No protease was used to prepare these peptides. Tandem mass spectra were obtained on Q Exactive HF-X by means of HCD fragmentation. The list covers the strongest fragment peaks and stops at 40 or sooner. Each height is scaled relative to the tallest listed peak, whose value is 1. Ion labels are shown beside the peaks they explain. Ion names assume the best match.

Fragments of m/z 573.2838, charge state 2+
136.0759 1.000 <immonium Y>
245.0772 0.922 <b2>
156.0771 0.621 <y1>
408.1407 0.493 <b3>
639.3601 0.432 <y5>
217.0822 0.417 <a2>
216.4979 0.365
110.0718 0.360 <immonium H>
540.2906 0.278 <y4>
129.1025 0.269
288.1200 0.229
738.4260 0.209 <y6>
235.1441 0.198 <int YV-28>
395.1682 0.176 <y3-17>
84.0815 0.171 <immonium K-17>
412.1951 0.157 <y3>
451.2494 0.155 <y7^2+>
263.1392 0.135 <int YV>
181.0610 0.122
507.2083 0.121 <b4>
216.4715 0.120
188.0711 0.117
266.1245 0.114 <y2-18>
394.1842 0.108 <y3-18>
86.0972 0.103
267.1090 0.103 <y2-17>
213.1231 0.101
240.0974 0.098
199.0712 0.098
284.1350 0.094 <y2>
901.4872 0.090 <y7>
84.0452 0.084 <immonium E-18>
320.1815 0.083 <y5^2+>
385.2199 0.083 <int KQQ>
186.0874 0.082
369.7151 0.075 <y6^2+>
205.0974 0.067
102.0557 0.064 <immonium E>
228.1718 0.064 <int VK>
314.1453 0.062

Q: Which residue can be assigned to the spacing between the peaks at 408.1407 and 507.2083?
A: The residue mass of valine (V) is 99.0684, which matches the gap of 99.0676.

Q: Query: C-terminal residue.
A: Histidine, written H.

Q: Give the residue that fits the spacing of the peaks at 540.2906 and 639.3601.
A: That is a gap of 99.0695, so it matches valine (V) (residue mass 99.0684).

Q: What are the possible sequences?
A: DEYVVKQQH, firm, 99%

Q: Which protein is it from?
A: Pupal cuticle protein Edg-78E (HERILL_LOCUS13157, A0A7R8V1W0), residues 122 to 130.

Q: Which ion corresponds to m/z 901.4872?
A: The ion y7 gives the peak at m/z 901.4872; it corresponds to the last 7 residues (YVVKQQH), charge 1+.